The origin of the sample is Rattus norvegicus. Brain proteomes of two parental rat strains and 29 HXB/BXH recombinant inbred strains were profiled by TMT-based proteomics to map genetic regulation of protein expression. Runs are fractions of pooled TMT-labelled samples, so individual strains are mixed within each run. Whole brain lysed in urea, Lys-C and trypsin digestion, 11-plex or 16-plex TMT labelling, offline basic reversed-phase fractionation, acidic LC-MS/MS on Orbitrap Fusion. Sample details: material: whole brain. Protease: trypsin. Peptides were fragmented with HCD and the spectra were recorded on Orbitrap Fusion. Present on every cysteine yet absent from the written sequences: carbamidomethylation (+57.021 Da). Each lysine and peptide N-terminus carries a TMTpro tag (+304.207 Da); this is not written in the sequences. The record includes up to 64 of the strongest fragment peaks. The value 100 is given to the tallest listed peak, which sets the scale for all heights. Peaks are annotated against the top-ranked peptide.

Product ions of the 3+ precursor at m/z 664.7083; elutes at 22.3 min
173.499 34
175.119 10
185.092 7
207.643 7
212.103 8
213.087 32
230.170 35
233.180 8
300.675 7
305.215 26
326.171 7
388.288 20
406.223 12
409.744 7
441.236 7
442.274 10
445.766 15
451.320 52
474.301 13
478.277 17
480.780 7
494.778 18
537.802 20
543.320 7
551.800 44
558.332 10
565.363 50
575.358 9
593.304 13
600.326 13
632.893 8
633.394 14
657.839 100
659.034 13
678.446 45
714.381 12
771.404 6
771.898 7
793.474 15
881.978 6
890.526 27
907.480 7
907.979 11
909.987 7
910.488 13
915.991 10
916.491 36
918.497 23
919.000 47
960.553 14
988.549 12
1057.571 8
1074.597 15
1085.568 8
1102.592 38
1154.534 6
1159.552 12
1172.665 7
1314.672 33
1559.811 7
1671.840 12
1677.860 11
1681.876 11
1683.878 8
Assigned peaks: 185.092 (internal-PS), 212.103 (internal-NP), 213.087 (internal-PD), 305.215 (whole tag), 326.171 (internal-PDL), 445.766 (y5++), 451.320 (y1), 494.778 (b7++), 551.800 (b8++), 558.332 (b2-NH3), 565.363 (y2), 575.358 (b2), 600.326 (b9++), 657.839 (b10++), 659.034 (p-NH3+++), 678.446 (y3), 714.381 (b11++), 771.404 (b12++), 771.898 (b12++ M+1), 793.474 (y4), 890.526 (y5), 960.553 (a7), 988.549 (b7), 1074.597 (a8), 1085.568 (b8-NH3), 1102.592 (b8), 1314.672 (b10)
Putative IDs:
#1 NRPSSAANPDLNK - 99%
Mods: only the fixed ones
Elemental formula: C72[13C]14H144N22[15N]4O27
Monoisotopic mass: 1991.1045 Da
Mass error: -0.7 ppm
Matched intensity: 56%
Cleavages seen: 7 of 12
Protein match: Coiled-coil domain-containing protein 181 (Ccdc181, Q6AYN9)
Protein positions: 299-311
Neutral mass: 1991.103 Da
Order not shown by the fragments: N1-R2, P3-A7